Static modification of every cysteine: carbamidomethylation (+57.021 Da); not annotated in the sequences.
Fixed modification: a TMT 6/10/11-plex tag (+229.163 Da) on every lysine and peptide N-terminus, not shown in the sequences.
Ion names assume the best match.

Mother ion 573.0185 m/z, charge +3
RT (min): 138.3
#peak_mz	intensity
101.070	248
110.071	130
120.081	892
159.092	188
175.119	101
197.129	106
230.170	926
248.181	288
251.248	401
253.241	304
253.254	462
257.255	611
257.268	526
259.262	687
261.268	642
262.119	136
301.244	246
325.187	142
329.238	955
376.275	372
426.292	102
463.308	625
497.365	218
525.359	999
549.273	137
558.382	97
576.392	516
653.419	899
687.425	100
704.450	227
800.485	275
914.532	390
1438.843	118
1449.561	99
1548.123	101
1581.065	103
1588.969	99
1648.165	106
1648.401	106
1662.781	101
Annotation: 525.359 is b3, 329.238 is b1, 230.170 is cleaved tag, 653.419 is b4, 120.081 is immonium F, 463.308 is y2, 576.392 is y3, 914.532 is b6, 376.275 is y1, 800.485 is b5, 101.070 is immonium Q, 301.244 is a1, 704.450 is y4, 497.365 is a3, 325.187 is int PVQ, 262.119 is int FN, 197.129 is int PV, 426.292 is b2, 687.425 is y4-NH3, 558.382 is y3-H2O
Top hit: VPVQFNVQLSK
Probability correct: 99%
PTMs: only the fixed ones
Explained intensity: 61%
Cleavages seen: 10 of 10
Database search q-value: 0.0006
Protein: Uncharacterized protein (MGAL_10B007857, A0A8B6DKJ4)
Residues: 480-490

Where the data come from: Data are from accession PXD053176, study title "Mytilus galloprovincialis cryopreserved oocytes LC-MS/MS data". Material from Mytilus galloprovincialis was analysed. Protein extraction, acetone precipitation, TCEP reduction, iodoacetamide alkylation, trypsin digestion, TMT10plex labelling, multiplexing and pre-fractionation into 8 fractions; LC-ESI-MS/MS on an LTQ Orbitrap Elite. Sample conditions: material: oocytes; multiplexed conditions: seawater control, DMSO 1.5 M, ethylene glycol 1.5 M, each cryoprotectant with flash freezing or monitored slow freezing; fraction: 8. The peptides result from digestion with trypsin. The peptides were measured on LTQ Orbitrap Elite.